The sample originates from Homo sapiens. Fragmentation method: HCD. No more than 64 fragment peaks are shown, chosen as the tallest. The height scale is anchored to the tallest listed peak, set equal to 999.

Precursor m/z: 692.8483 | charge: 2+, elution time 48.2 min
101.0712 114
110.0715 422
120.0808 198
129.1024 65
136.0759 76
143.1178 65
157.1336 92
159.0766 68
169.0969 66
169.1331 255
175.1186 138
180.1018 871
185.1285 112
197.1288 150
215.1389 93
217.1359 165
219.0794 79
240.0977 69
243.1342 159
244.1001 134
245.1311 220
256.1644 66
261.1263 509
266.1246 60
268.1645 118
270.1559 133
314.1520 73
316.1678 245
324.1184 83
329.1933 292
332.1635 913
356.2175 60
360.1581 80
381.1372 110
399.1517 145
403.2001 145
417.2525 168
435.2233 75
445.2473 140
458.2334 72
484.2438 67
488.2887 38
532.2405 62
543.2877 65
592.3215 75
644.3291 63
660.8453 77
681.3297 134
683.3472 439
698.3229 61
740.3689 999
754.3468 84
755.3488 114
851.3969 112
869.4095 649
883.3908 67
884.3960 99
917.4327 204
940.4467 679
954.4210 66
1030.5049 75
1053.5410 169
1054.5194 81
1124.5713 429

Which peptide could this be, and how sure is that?
LM(+15.99)ALAEGPGAEGPR, probability 0.99

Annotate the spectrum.
157.1336: internal AL-CO, 175.1186: y1, 185.1285: internal AL, 197.1288: b2-CH4SO, 219.0794: internal M(+15.99)A, 256.1644: internal ALA, 261.1263: b2, 268.1645: b3-CH4SO, 314.1520: b3-H2O, 329.1933: y3, 332.1635: b3, 403.2001: internal M(+15.99)ALA, 417.2525: a4, 445.2473: b4, 458.2334: y4, 660.8453: parent-CH4SO++, 683.3472: y7, 740.3689: y8, 851.3969: y9-H2O, 869.4095: y9, 940.4467: y10, 1124.5713: y12

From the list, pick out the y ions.
y1, y3, y4, y7, y8, y9, y10 and y12.

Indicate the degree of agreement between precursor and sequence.
m/z calculated: 692.8481. Resulting error: +0.3 ppm.

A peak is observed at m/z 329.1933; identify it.
m/z 329.1933: y3, the last 3 residues (GPR), charge 1+.

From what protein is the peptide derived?
Transcription intermediary factor 1-beta (TRIM28, Q13263), residues 578 to 591.